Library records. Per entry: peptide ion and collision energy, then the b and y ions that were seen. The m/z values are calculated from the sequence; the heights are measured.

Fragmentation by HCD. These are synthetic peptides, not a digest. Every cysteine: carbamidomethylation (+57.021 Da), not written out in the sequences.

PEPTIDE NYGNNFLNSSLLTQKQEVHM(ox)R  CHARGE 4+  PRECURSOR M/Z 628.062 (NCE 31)
    175.119 (rel. int. 659) y1
    230.110 (rel. int. 656) y3²⁺
    278.114 (rel. int. 2233) b2
    322.154 (rel. int. 494) y2
    449.178 (rel. int. 449) b4
    459.213 (rel. int. 1155) y3
    472.243 (rel. int. 359) y7²⁺
    495.933 (rel. int. 368) y12³⁺
    536.272 (rel. int. 412) y8²⁺
    558.282 (rel. int. 960) y4
    562.958 (rel. int. 1334) y14³⁺
    563.221 (rel. int. 2244) b5
    586.796 (rel. int. 3599) y9²⁺
    643.338 (rel. int. 4263) y10²⁺
    687.324 (rel. int. 617) y5
    699.880 (rel. int. 2379) y11²⁺
    710.289 (rel. int. 668) b6
    743.396 (rel. int. 2661) y12²⁺
    786.912 (rel. int. 6069) y13²⁺
    815.383 (rel. int. 1740) y6
    843.933 (rel. int. 10000) y14²⁺
    900.475 (rel. int. 5874) y15²⁺
    943.478 (rel. int. 1334) y7
    974.009 (rel. int. 1228) y16²⁺
    1071.536 (rel. int. 521) y8
    1172.584 (rel. int. 613) y9

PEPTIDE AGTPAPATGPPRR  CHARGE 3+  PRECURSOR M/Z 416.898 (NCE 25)
    129.066 (rel. int. 145) b2
    175.119 (rel. int. 160) y1
    230.114 (rel. int. 594) b3
    291.677 (rel. int. 19) y5²⁺
    342.201 (rel. int. 29) y6²⁺
    377.720 (rel. int. 179) y7²⁺
    398.203 (rel. int. 25) b5
    426.246 (rel. int. 6636) y8²⁺
    428.273 (rel. int. 24) y3
    461.764 (rel. int. 2791) y9²⁺
    510.291 (rel. int. 10000) y10²⁺
    525.326 (rel. int. 56) y4
    560.815 (rel. int. 221) y11²⁺
    582.347 (rel. int. 72) y5
    589.325 (rel. int. 365) y12²⁺
    683.395 (rel. int. 35) y6
    851.485 (rel. int. 88) y8

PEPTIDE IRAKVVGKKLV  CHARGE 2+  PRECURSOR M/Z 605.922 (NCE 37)
    231.170 (rel. int. 1076) y2
    270.192 (rel. int. 1087) b2
    359.265 (rel. int. 2283) y3
    426.793 (rel. int. 8726) b8²⁺
    469.325 (rel. int. 529) b4
    490.840 (rel. int. 6182) b9²⁺
    547.382 (rel. int. 8950) b10²⁺
    568.393 (rel. int. 1267) b5
    667.461 (rel. int. 3008) b6
    724.483 (rel. int. 3672) b7
    742.519 (rel. int. 1238) y7
    852.578 (rel. int. 10000) b8
    870.614 (rel. int. 986) y8
    980.673 (rel. int. 1591) b9